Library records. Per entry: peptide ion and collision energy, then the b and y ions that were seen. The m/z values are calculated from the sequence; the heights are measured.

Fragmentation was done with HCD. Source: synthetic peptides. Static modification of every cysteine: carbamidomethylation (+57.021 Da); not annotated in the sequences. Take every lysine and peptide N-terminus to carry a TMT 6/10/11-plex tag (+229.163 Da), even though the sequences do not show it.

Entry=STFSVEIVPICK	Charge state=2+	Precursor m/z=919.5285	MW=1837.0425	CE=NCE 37
m/e	Relative intensity	Ion
1420.807	2.0	y10
1273.739	3.0	y9
1186.707	3.0	y8
1092.614	26.0	b8
1087.638	7.0	y7
993.545	37.0	b7
958.596	7.0	y6
880.461	65.0	b6
845.512	19.0	y5
751.419	18.0	b5
746.443	100.0	y4
652.350	28.0	b4
649.390	4.0	y3
565.318	15.0	b3
536.306	30.0	y2
418.250	16.0	b2
376.276	16.0	y1
317.202	13.0	b1

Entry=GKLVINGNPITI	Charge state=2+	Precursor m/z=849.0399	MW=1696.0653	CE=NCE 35
m/e	Relative intensity	Ion
1254.793	11.0	b8
1140.750	2.0	b7
1083.729	3.0	b6
969.686	3.0	b5
856.602	6.0	b4
783.493	2.0	b11 2+
757.534	4.0	b3
732.969	11.0	b10 2+
676.427	17.0	b9 2+
644.450	2.0	b2
627.900	100.0	b8 2+
570.879	11.0	b7 2+
542.368	6.0	b6 2+
443.286	4.0	y4
233.150	5.0	y2

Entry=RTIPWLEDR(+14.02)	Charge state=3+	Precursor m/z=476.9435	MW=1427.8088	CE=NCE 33
m/e	Relative intensity	Ion
942.504	5.0	y7
883.535	5.0	b5
829.420	39.0	y6
732.367	36.0	y5
620.848	41.0	b8 2+
600.403	13.0	b3
563.335	34.0	b7 2+
546.288	78.0	y4
498.813	19.0	b6 2+
487.319	9.0	b2
442.271	32.0	b5 2+
433.204	48.0	y3
415.214	30.0	y6 2+
386.271	6.0	b1
349.232	24.0	b4 2+
304.162	61.0	y2
300.705	23.0	b3 2+
273.648	4.0	y4 2+
244.163	44.0	b2 2+
193.639	15.0	b1 2+
189.135	100.0	y1

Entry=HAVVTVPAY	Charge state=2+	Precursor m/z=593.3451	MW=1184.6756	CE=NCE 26
m/e	Relative intensity	Ion
1004.609	2.0	b8
836.519	71.0	b6
737.451	36.0	b5
636.403	16.0	b4
537.335	13.0	b3
467.290	3.0	b7 2+
449.239	3.0	y4
438.266	5.0	b2
418.763	4.0	b6 2+
369.229	14.0	b5 2+
367.229	2.0	b1
350.171	100.0	y3
318.705	5.0	b4 2+
253.118	5.0	y2
182.081	3.0	y1

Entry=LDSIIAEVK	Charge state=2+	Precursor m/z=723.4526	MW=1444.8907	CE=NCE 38
m/e	Relative intensity	Ion
1103.651	7.0	y8
1070.630	8.0	b8
988.624	15.0	y7
971.561	14.0	b7
842.518	16.0	b6
788.508	24.0	y5
771.481	28.0	b5
675.424	41.0	y4
658.397	45.0	b4
604.387	22.0	y3
545.313	44.0	b3
475.344	44.0	y2
458.281	78.0	b2
376.276	100.0	y1
343.254	46.0	b1

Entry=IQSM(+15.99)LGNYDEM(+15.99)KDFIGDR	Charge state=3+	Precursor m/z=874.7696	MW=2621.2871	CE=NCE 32
m/e	Relative intensity	Ion
1267.619	2.0	b9
1224.595	2.0	b17 2+
1008.495	2.0	b13 2+
989.529	2.0	b7
959.464	1.0	y14 2+
902.922	1.0	y13 2+
875.486	100.0	b6
818.464	3.0	b5
722.347	2.0	y6
705.380	2.0	b4
678.345	7.0	y9 2+
613.824	2.0	y8 2+
607.320	19.0	y5
558.345	3.0	b3
540.306	2.0	y7 2+
471.313	6.0	b2
460.251	1.0	y4
347.167	3.0	y3
343.254	11.0	b1
175.119	20.0	y1

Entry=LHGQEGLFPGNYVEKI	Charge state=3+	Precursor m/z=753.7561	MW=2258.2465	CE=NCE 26
m/e	Relative intensity	Ion
1295.720	4.0	y9
1148.651	59.0	y8
1111.610	58.0	b8
1051.599	8.0	y7
994.577	4.0	y6
964.541	23.0	b7
885.954	3.0	b14 2+
880.534	11.0	y5
851.457	3.0	b6
821.433	7.0	b13 2+
794.436	2.0	b5
771.899	30.0	b12 2+
717.471	22.0	y4
690.367	15.0	b11 2+
665.393	1.0	b4
648.363	26.0	y9 2+
633.346	5.0	b10 2+
618.402	22.0	y3
604.835	1.0	b9 2+
574.829	100.0	y8 2+
556.309	56.0	b8 2+
489.360	7.0	y2
482.774	70.0	b7 2+
426.232	31.0	b6 2+
397.722	4.0	b5 2+
333.200	3.0	b4 2+